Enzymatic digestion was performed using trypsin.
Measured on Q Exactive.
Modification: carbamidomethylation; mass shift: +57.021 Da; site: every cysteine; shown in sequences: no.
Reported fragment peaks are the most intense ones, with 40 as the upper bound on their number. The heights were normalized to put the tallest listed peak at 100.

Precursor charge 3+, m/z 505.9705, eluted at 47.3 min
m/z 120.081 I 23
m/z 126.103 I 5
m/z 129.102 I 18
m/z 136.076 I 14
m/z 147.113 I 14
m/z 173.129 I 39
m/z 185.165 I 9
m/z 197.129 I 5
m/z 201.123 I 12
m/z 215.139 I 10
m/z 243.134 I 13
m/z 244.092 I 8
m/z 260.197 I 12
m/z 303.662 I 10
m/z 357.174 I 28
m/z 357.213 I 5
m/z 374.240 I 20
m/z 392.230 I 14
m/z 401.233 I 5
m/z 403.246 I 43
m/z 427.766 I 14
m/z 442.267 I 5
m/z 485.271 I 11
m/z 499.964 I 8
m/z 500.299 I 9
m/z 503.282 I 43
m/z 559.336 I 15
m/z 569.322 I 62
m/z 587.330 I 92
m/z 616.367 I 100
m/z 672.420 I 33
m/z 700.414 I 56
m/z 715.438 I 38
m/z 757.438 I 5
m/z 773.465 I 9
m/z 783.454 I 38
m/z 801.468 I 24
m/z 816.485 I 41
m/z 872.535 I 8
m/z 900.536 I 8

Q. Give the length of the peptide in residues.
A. The peptide has 13 residues.

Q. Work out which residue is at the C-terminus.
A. Lysine (K)

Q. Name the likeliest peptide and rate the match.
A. {"RVFPSLTVLENLK": "99%"}

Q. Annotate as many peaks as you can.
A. [(120.08, "b2-NH3++"), (129.10, "y1-H2O"), (147.11, "y1"), (173.13, "internal SL-CO"), (197.13, "internal LT-H2O"), (201.12, "internal SL"), (215.14, "internal LT"), (243.13, "internal LE"), (244.09, "internal EN"), (260.20, "y2"), (357.21, "y3-NH3"), (374.24, "y3"), (392.23, "b7-H2O++"), (401.23, "b7++"), (403.25, "b3"), (485.27, "y4-H2O"), (499.96, "parent-H2O+++"), (500.30, "b4"), (503.28, "y4"), (559.34, "a5"), (569.32, "b5-H2O"), (587.33, "b5"), (616.37, "y5"), (672.42, "a6"), (700.41, "b6"), (715.44, "y6"), (773.47, "a7"), (783.45, "b7-H2O"), (801.47, "b7"), (816.49, "y7"), (872.54, "a8"), (900.54, "b8")]

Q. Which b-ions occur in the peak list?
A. b3, b4, b5, b6, b7 and b8.